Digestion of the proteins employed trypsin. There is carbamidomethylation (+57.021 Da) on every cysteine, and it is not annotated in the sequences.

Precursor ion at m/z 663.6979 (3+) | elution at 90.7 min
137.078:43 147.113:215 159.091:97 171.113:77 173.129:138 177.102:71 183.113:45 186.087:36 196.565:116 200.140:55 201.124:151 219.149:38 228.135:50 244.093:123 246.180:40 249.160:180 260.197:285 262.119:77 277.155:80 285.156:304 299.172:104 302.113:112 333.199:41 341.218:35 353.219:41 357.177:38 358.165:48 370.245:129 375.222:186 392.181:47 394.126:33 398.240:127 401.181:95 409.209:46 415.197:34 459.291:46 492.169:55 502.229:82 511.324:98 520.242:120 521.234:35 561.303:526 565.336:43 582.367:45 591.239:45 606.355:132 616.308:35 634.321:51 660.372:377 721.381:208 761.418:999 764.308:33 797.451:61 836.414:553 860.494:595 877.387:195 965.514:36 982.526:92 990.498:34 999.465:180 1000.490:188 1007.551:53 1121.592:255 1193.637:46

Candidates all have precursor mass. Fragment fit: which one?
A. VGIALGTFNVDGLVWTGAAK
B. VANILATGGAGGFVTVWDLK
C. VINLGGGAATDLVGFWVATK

Which one? B, VANILATGGAGGFVTVWDLK. b and y ions that find a matching peak: 3 for A, 16 for B and 1 for C.

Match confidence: 99%
Annotated peaks:
- 147.113: y1+
- 159.091: Imm-W
- 171.113: b2+
- 173.129: internal VT-CO
- 183.113: internal VT-H2O
- 186.087: internal AN
- 200.140: internal NI-CO
- 201.124: internal VT
- 228.135: internal NI
- 260.197: y2+
- 262.119: internal GGF
- 285.156: b3+
- 299.172: internal ANI
- 302.113: internal WD
- 341.218: internal NIL
- 370.245: a4+
- 375.222: y3+
- 398.240: b4+
- 401.181: internal VWD
- 415.197: internal WDL
- 502.229: internal TVWD
- 511.324: b5+
- 561.303: y4+
- 565.336: b6-NH3+
- 582.367: b6+
- 660.372: y5+
- 761.418: y6+
- 797.451: b9+
- 860.494: y7+
- 965.514: b12-NH3+
- 982.526: b12+
- 1007.551: y8+
- 1121.592: y10+
Likely also present: YLDQIEDLYDDFNVVK (3+), giving y2+ 246.180, b2+ 277.155, b3+ 392.181, y4+ 459.291, b4+ 520.242, y7+ 836.414